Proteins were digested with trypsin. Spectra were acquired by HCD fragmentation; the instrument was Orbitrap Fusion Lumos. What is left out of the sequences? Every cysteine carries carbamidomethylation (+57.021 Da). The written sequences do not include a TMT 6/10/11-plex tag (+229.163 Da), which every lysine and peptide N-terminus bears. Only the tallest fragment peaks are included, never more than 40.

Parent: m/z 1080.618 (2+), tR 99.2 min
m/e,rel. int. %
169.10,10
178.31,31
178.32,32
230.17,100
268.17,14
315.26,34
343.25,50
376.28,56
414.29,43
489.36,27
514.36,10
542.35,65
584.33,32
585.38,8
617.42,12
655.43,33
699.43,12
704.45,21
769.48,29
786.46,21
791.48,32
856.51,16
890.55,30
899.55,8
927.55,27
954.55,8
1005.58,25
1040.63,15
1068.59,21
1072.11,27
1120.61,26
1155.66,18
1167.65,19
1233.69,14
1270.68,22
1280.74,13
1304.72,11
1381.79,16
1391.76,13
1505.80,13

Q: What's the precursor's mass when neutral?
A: The expression (m/z − 1.00728) × 2 evaluates to 2159.221 Da.

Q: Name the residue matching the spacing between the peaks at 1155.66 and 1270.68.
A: The difference is 115.02, which corresponds to aspartate (D), residue mass 115.03.

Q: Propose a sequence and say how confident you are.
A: IAQLNSAIDDVSSQLK, 99%

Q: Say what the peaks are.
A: cleaved tag 230.17 | b3 542.35 | y1 376.28 | b1 343.25 | b2 414.29 | a1 315.26 | b4 655.43 | y5 791.48 | y6 890.55 | b5 769.48 | b7 927.55 | y2 489.36 | parent-NH3(2+) 1072.11 | y8 1120.61 | y7 1005.58 | b10 1270.68 | y4 704.45 | b9 1155.66 | b6 856.51 | b8 1040.63 | y9 1233.69 | y11 1391.76 | y12 1505.80 | y3 617.42 | y10 1304.72 | a3 514.36 | a7 899.55